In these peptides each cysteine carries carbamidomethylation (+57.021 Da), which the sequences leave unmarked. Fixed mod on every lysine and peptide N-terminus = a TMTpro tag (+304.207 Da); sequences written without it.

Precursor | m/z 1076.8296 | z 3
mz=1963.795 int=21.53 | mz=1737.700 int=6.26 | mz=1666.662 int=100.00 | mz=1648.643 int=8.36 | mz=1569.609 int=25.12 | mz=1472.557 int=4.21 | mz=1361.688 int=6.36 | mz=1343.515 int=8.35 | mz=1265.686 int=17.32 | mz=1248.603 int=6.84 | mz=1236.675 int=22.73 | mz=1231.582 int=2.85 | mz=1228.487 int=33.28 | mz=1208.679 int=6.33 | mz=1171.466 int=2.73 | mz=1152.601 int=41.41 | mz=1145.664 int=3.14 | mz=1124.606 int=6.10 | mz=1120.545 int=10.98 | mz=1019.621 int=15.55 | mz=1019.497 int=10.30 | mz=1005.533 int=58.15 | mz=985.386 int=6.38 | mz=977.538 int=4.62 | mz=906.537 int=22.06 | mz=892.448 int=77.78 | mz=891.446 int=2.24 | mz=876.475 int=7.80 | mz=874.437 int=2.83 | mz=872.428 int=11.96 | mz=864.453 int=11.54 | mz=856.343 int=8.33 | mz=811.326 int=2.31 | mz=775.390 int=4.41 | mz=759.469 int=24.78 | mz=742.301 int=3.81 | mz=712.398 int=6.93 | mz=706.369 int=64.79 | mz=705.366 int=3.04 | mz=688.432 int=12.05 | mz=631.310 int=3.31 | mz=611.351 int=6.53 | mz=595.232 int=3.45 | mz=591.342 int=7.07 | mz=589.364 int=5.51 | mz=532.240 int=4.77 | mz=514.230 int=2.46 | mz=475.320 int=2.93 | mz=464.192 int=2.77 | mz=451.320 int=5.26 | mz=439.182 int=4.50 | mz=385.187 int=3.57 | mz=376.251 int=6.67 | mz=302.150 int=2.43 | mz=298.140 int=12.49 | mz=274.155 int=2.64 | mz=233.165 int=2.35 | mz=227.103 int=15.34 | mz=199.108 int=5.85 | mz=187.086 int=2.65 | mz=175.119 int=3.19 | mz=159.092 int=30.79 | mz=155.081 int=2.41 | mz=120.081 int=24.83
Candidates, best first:
1. ASGADWLFIPEAPPEDGWENFMCER - secure
Modifications: only the fixed ones
Theoretical neutral mass: 3227.4653 Da
Matched intensity: 73%
Organism: Rattus norvegicus
Measured neutral mass: 3227.467 Da
Order not fixed by the main ion series: S2-A4, P10-E11, C23-E24
Fragment ions:
120.081 → imm(F)
159.092 → imm(W)
175.119 → y1
199.108 → internal-PE-CO
227.103 → internal-PE
298.140 → internal-PEA
376.251 → b1
439.182 → internal-PPED
464.192 → y3
591.342 → b4
595.232 → y4
706.369 → b5
742.301 → y5
856.343 → y6
864.453 → a6
874.437 → b6-H2O
892.448 → b6
977.538 → a7
985.386 → y7
1005.533 → b7
1124.606 → a8
1152.601 → b8
1171.466 → y8
1228.487 → y9
1265.686 → b9
1343.515 → y10
1472.557 → y11
1569.609 → y12
1648.643 → y13-H2O
1666.662 → y13
1737.700 → y14
1963.795 → y16

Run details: Sample: Rattus norvegicus. The sample: material: hippocampus; time: young adult (8 weeks old at start); tmt mix: ethanol gavage and water gavage rats; fraction: 20. Digested with trypsin. The instrument used was Q Exactive HF.